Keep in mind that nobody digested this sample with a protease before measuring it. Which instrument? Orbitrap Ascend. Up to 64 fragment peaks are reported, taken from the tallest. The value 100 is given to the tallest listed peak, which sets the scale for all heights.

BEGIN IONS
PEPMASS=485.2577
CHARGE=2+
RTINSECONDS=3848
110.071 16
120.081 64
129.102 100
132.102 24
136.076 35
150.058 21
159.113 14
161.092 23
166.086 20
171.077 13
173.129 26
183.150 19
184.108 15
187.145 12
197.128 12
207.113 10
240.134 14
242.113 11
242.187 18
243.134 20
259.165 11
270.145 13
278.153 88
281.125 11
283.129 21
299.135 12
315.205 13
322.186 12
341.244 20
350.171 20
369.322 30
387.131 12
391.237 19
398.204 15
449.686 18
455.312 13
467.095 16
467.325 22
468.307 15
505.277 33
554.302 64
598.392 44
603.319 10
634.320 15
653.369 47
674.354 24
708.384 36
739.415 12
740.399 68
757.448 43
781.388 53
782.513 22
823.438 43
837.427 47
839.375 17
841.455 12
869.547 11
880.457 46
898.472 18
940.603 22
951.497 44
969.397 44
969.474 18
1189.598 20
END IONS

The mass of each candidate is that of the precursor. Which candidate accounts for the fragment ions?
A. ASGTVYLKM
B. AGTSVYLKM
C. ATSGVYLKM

It is B, AGTSVYLKM.

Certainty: firm, 99%
Explained peaks:
150.058 → y1 +M
278.153 → y2 +K
391.237 → y3 +L
554.302 → y4 +Y
653.369 → y5 +V
740.399 → y6 +S
841.455 → y7 +T
898.472 → y8 +G
823.438 → y7-18
880.457 → y8-18
299.135 → b4-18
398.204 → b5-18
674.354 → b7-18
350.171 → internal SVY
136.076 → imm Y